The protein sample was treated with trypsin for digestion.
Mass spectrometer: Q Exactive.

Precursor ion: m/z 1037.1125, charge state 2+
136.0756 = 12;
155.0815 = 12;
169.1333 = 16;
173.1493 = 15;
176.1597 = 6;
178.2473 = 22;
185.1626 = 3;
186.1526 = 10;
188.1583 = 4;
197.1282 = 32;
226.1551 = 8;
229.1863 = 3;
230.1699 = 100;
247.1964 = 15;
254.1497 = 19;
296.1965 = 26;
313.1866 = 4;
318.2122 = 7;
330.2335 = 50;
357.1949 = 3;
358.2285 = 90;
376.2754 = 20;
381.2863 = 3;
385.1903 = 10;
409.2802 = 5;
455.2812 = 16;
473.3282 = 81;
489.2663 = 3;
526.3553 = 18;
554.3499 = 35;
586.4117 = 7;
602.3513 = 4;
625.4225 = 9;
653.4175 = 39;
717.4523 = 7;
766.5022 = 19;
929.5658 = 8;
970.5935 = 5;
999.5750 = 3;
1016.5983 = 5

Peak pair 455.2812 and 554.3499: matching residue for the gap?
A difference of 99.0687 is observed; it matches valine (V), residue mass 99.0684.

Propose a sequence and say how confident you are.
(tmt)-QPVVIYSSPGVMLPK(tmt) (prob. 99%)

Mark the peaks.
136.0756 is immonium Y | 155.0815 is internal PG | 169.1333 is internal PV-CO | 197.1282 is internal PV | 230.1699 is cleaved tag | 254.1497 is internal PGV | 296.1965 is internal PVV | 330.2335 is a1 | 358.2285 is b1 | 376.2754 is y1 | 385.1903 is internal PGVM | 409.2802 is internal PVVI | 455.2812 is b2 | 473.3282 is y2 | 526.3553 is a3 | 554.3499 is b3 | 586.4117 is y3 | 625.4225 is a4 | 653.4175 is b4 | 717.4523 is y4 | 766.5022 is b5 | 929.5658 is b6 | 970.5935 is y7 | 999.5750 is b7-NH3 | 1016.5983 is b7

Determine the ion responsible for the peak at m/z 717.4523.
It is y4 at m/z 717.4523: the last 4 residues (MLPK), charge 1+.

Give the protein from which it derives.
Carnitine O-acetyltransferase (CRAT, P43155), residues 112 to 126.

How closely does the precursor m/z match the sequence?
Referenced to the computed m/z of 1037.1128, the error is -0.2 ppm.

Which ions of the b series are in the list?
b1, b2, b3, b4, b5, b6 and b7.